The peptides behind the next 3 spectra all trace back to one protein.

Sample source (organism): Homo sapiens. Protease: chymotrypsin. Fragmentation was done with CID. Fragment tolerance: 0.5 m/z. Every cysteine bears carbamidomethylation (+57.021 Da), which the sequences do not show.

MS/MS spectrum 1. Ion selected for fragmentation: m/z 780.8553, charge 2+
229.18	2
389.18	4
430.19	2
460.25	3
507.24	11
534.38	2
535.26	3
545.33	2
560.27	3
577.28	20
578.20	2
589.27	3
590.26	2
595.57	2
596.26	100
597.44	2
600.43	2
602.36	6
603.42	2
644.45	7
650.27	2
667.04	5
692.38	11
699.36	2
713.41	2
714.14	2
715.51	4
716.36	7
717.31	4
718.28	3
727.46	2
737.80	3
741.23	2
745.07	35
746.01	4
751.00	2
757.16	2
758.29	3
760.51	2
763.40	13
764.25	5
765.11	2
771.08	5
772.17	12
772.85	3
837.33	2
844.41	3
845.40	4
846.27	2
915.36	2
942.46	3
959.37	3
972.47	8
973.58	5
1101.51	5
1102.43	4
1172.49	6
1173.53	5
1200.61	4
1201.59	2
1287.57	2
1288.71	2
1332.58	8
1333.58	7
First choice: CLWEGAQNGRCPL (0.99)
Peak assignments: 229.18 y2, 389.18 y3, 460.25 b3, 545.33 y4, 589.27 b4, 602.36 y5, 603.42 y5 isotope, 644.45 y11++, 716.36 y6, 717.31 b6, 772.17 prec-H2O++, 844.41 y7, 845.40 b7, 846.27 b7 isotope, 942.46 b8-NH3, 959.37 b8, 972.47 y9, 973.58 y9 isotope, 1101.51 y10, 1102.43 y10 isotope, 1172.49 b10, 1173.53 b10 isotope, 1287.57 y11, 1288.71 y11 isotope, 1332.58 b11, 1333.58 b11 isotope

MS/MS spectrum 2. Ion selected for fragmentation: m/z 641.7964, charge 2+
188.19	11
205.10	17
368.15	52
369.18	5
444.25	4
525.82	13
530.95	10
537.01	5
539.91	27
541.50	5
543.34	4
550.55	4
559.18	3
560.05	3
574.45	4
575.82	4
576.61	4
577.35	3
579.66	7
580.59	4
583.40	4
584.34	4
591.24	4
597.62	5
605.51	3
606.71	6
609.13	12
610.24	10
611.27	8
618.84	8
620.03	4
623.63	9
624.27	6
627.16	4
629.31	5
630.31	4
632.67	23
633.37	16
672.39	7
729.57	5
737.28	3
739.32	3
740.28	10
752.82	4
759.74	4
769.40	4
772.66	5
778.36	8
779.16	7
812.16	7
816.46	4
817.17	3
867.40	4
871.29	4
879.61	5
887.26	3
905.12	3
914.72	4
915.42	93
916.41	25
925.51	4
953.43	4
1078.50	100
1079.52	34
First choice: VTRADEGWYW (0.99)
Peak assignments: 205.10 y1, 368.15 y2, 369.18 y2 isotope, 539.91 b9++, 543.34 b5, 611.27 y4, 632.67 prec-H2O++, 672.39 b6, 740.28 y5, 915.42 b8, 916.41 b8 isotope, 1078.50 b9, 1079.52 b9 isotope

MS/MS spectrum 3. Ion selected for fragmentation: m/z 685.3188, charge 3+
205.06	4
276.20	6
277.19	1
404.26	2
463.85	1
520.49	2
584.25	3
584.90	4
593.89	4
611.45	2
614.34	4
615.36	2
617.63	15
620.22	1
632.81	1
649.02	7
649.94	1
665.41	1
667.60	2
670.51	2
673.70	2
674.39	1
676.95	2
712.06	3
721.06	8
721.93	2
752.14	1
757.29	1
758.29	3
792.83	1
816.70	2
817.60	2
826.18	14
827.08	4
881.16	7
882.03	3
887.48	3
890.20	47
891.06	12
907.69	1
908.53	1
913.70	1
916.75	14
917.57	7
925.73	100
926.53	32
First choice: LCGAHSDGQLQEGSPIQAW (0.99)
Peak assignments: 205.06 y1, 276.20 y2, 404.26 y3, 520.49 b10++, 584.25 b11++, 614.34 y5, 615.36 y5 isotope, 649.02 b12++, 721.06 b14++, 758.29 y7, 826.18 b16++, 887.48 y8, 890.20 b17++, 916.75 b18-H2O++, 925.73 b18++

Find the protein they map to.
Polymeric immunoglobulin receptor (PIGR, P01833).

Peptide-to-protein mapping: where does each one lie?
LCGAHSDGQLQEGSPIQAW (324-342), CLWEGAQNGRCPL (385-397), VTRADEGWYW (534-543).

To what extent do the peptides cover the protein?
5% coverage, from 42 of 764 residues.